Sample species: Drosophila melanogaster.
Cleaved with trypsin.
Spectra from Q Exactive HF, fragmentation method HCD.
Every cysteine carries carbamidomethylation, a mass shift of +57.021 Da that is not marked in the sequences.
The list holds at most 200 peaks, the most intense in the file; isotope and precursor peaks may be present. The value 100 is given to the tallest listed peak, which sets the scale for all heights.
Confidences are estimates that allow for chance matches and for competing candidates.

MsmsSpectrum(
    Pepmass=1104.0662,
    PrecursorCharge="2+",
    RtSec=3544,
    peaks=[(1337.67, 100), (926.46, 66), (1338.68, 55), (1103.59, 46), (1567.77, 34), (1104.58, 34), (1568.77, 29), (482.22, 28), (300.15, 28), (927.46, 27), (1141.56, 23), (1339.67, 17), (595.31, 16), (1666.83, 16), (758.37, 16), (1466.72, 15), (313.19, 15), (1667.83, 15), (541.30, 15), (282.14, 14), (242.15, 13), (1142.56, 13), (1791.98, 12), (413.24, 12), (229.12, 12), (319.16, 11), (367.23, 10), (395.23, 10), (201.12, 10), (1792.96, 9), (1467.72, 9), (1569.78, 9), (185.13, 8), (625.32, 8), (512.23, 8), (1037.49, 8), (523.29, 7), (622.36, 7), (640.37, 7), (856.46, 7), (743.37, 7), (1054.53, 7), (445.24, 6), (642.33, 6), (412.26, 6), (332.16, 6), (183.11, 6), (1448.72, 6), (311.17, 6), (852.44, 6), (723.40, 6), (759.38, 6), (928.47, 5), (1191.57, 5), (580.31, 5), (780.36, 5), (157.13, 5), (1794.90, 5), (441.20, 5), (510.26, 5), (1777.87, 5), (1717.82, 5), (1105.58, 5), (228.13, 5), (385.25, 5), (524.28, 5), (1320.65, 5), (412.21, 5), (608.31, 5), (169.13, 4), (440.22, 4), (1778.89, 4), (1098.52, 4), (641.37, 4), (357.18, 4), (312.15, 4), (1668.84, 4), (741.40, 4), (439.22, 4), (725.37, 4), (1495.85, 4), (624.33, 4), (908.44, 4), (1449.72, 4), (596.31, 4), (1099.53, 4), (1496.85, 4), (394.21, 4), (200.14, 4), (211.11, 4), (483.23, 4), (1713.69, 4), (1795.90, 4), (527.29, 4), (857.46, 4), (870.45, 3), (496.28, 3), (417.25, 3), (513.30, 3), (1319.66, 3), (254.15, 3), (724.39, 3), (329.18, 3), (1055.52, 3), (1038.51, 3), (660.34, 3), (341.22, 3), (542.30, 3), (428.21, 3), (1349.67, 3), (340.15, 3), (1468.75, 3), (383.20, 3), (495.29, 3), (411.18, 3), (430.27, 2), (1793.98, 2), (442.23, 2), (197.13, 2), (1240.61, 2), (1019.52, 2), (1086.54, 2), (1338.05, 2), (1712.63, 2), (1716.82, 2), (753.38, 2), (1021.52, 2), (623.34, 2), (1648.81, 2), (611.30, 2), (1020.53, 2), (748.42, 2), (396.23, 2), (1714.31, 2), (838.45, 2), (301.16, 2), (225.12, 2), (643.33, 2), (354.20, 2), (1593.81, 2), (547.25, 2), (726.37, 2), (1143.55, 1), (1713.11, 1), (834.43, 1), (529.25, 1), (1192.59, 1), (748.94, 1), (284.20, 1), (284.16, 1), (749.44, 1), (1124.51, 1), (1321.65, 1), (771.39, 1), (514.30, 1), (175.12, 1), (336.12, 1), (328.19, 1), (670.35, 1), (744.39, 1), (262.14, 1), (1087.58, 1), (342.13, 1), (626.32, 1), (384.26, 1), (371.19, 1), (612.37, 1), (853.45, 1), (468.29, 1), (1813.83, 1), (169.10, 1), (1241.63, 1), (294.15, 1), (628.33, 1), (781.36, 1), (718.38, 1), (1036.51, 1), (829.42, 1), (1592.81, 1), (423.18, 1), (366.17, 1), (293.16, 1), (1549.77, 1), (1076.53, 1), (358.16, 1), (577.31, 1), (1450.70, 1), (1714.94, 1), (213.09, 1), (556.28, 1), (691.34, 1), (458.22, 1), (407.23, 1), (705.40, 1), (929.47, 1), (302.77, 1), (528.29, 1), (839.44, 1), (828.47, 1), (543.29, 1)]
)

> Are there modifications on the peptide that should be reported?
Nope.

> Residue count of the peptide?
It contains 20 residues.

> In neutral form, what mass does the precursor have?
Multiplying (m/z − 1.00728) by 2 gives a neutral mass of 2206.118 Da.

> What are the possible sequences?
EVALQVTEPVSQPAYIYGDK
Confidence: almost certain, 99%
Other possibilities: nothing close

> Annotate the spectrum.
157.13 (AL-CO internal), 169.10 (PA internal), 169.13 (PV-CO internal), 185.13 (AL internal), 197.13 (PV internal), 200.14 (QV-CO internal), 201.12 (a2), 211.11 (b2-H2O), 228.13 (QV internal), 229.12 (b2), 242.15 (LQ internal), 262.14 (y2), 282.14 (b3-H2O), 284.16 (PVS internal), 284.20 (VAL internal), 300.15 (b3), 301.16 (b3 iso1), 311.17 (QVT-H2O internal), 313.19 (ALQ internal), 319.16 (y3), 329.18 (QVT internal), 332.16 (PAY internal), 336.12 (YGD internal), 341.22 (LQV internal), 385.25 (a4), 395.23 (b4-H2O), 412.26 (VALQ internal), 413.24 (b4), 440.22 (YIY internal), 445.24 (PAYI internal), 458.22 (QVTE internal), 482.22 (y4), 483.23 (y4 iso1), 513.30 (a5), 523.29 (b5-H2O), 541.30 (b5), 542.30 (b5 iso1), 580.31 (PVSQPA internal), 595.31 (y5), 596.31 (y5 iso1), 608.31 (PAYIY internal), 612.37 (a6), 622.36 (b6-H2O), 623.34 (b6-NH3), 640.37 (b6), 641.37 (b6 iso1), 660.34 (y12-H2O++), 723.40 (b7-H2O), 724.39 (b7-H2O iso1), 758.37 (y6), 759.38 (y6 iso1), 829.42 (y7), 852.44 (b8-H2O), 853.45 (b8-H2O iso1), 870.45 (b8), 908.44 (y8-H2O), 926.46 (y8), 927.46 (y8 iso1), 928.47 (y8 iso2), 929.47 (y8 iso3), 1036.51 (y9-H2O), 1037.49 (y9-NH3), 1054.53 (y9), 1124.51 (y10-NH3), 1141.56 (y10), 1142.56 (y10 iso1), 1240.61 (y11), 1319.66 (y12-H2O), 1320.65 (y12-NH3), 1321.65 (y12-NH3 iso1), 1337.67 (y12), 1338.68 (y12 iso1), 1339.67 (y12 iso2), 1448.72 (y13-H2O), 1449.72 (y13-H2O iso1), 1466.72 (y13), 1467.72 (y13 iso1), 1549.77 (y14-H2O), 1567.77 (y14), 1568.77 (y14 iso1), 1569.78 (y14 iso2), 1648.81 (y15-H2O), 1666.83 (y15), 1667.83 (y15 iso1), 1668.84 (y15 iso2), 1777.87 (y16-NH3), 1794.90 (y16), 1795.90 (y16 iso1)

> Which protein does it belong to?
Papilin (Ppn, Q868Z9), residues 2605 to 2624.